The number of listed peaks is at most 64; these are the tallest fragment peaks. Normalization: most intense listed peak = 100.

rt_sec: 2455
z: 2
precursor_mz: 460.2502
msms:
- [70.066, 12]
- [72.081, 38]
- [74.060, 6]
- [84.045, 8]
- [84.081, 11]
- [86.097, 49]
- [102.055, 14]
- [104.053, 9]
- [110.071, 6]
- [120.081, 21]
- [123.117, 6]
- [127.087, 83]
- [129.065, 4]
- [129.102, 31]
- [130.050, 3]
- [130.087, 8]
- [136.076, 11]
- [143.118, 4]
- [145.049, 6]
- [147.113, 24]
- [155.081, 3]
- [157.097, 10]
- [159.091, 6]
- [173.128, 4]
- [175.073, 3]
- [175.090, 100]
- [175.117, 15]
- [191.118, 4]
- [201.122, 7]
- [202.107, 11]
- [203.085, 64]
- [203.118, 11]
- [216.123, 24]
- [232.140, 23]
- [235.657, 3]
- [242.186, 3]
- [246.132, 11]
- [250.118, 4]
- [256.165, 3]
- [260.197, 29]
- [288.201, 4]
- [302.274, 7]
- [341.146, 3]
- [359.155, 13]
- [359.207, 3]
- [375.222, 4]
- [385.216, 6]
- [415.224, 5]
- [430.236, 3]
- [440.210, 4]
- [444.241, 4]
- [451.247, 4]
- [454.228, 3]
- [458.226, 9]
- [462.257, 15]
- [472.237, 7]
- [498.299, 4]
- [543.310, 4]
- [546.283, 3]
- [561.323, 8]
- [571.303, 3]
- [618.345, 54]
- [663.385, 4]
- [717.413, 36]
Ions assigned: Imm-V at 72.08, Imm-K-NH3 at 84.08, Imm-L/I at 86.10, Imm-M at 104.05, y(1)-H2O+ at 129.10, y(1)-NH3+ at 130.09, y(1)+ at 147.11, int(VG) at 157.10, a(2)+ at 175.09, b(2)+ at 203.09, y(2)-H2O+ at 242.19, int(VGV) at 256.17, y(2)+ at 260.20, int(GVSD) at 359.16, y(7)++ at 359.21, y(3)+ at 375.22, y(4)-H2O+ at 444.24, precursor-H2O++ at 451.25, y(4)+ at 462.26, y(5)-H2O+ at 543.31, y(5)+ at 561.32, y(6)+ at 618.35, y(7)+ at 717.41
Interpretation: AMVGVSDIK
Estimated confidence: 99%
Elemental formula: C39H70N10O13S | Calculated mass: 918.4845 Da | Bond coverage: 7 of 8 | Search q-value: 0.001 | Source protein: pyridoxal 5'-phosphate synthase (glutamine hydrolyzing) (Esi_0185_0038, D7FP46) | Position in protein: 268-276 | Species: Ectocarpus siliculosus | Order not shown by the fragments: A1-M2

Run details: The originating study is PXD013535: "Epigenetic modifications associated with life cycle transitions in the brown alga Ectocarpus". organism=Ectocarpus siliculosus. Sample details: strain: Ec32; material: histones from isolated nuclei; extract: acid-extracted histones, SDS-PAGE gel band, protease digest. Proteolytic enzyme: trypsin. Peptides were fragmented with HCD and the spectra were recorded on Q Exactive HF-X.